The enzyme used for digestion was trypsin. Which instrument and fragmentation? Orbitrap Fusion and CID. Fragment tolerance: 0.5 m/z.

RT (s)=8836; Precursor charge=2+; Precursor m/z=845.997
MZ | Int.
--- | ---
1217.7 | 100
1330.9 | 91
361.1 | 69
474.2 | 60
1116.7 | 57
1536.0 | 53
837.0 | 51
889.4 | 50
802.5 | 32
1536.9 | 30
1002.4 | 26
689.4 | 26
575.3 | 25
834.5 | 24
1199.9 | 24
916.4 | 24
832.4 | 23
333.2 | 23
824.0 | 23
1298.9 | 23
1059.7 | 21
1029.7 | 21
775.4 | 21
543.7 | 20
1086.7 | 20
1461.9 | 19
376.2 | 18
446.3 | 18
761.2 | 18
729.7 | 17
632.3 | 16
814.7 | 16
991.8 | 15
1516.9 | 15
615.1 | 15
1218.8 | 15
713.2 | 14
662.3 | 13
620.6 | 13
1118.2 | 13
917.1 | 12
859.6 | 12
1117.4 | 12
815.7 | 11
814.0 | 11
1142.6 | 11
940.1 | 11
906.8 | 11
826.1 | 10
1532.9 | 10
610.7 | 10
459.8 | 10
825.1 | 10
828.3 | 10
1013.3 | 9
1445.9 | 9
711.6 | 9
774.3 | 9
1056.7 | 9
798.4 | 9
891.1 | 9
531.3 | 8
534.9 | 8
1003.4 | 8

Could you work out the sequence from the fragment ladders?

With m/z 845.997 and charge 2+, the precursor has a neutral mass of 1689.979 Da.

y series, read from the C-terminus, starting from water plus a proton (19.018):
y(n) 662.3: +643.3 = an open gap
y(n) 775.4: +113.1 = L/I
y(n) 832.4: +57.0 = G
y(n) 889.4: +57.0 = G
y(n) 1002.4: +113.0 = L/I
y(n) 1059.7: +57.3 = G
y(n) 1116.7: +57.0 = G
y(n) 1217.7: +101.0 = T
y(n) 1330.9: +113.2 = L/I
What remains between the final y ion and the whole peptide (MH+)? 360.1 = M with the terminal +229.16

Starting from a proton (1.007), the b series reads from the N-terminus:
b1 361.1: +360.1 = M with the terminal +229.16
b3 575.3: +214.2 = a gap, perhaps D + V, or L/I + T
b4 632.3: +57.0 = G
b5 689.4: +57.1 = G
b6 802.5: +113.1 = L/I
b7 859.6: +57.1 = G
b8 916.4: +56.8 = G
b9 1029.7: +113.3 = L/I
b10 1086.7: +57.0 = G
b12 1298.9: +212.2 = a gap, perhaps D + P, or L/I + V
b13 1445.9: +147.0 = F
b14 1516.9: +71.0 = A
Last b ion to whole peptide (MH+, less water): 156.1 = R

Together the steps give [+229.1629]-MLTGGLGGLG<212.2>FAR, with each open stretch written as its mass. Mass does not tell L from I, so L stands for either.

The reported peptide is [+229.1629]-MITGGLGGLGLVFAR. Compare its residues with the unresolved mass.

- LV: calculated 212.152, observed 212.2
Its calculated mass is 1689.980 Da, and the precursor gives 1689.979.

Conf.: near certain, 99%
Fragment assignments: 333.2 [a_1], 361.1 [b_1], 376.2 [y_3-NH3], 446.3 [a_2], 474.2 [b_2 or y_4-H2O], 575.3 [b_3], 632.3 [b_4], 662.3 [y_6], 689.4 [b_5], 775.4 [y_7], 802.5 [b_6], 832.4 [y_8], 837.0 [parent-H2O++], 859.6 [b_7], 889.4 [y_9], 916.4 [b_8], 1002.4 [y_10], 1003.4 [y_10 iso1], 1029.7 [b_9], 1059.7 [y_11], 1086.7 [b_10], 1116.7 [y_12], 1217.7 [y_13], 1218.8 [y_13 iso1], 1298.9 [b_12], 1330.9 [y_14], 1445.9 [b_13], 1516.9 [b_14]